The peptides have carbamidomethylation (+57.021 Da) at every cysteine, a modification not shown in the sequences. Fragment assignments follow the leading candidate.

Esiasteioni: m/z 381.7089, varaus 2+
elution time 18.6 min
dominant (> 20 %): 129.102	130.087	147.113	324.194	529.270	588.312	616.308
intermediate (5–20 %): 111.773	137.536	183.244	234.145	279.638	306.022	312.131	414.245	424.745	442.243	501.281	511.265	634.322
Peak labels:
  129.102 y1-H2O
  130.087 y1-NH3
  147.113 y1
  234.145 y2
  312.131 b3-NH3
  324.194 y6²⁺
  414.245 a4
  442.243 b4
  501.281 a5
  511.265 b5-H2O
  529.270 b5
  588.312 a6
  616.308 b6
Possible peptides:
- DRGLSSK 0.75
- KQNTGSK 0.15
Another sequence also explains some of the peaks.

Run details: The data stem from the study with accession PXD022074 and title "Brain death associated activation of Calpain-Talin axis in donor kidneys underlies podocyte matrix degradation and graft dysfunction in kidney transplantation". Organism of origin: Homo sapiens. The sample: run type: fraction series; material: kidney cortex biopsy, pooled; fraction: gel slice 01. The peptides result from digestion with trypsin. For these measurements the instrument was Q Exactive HF.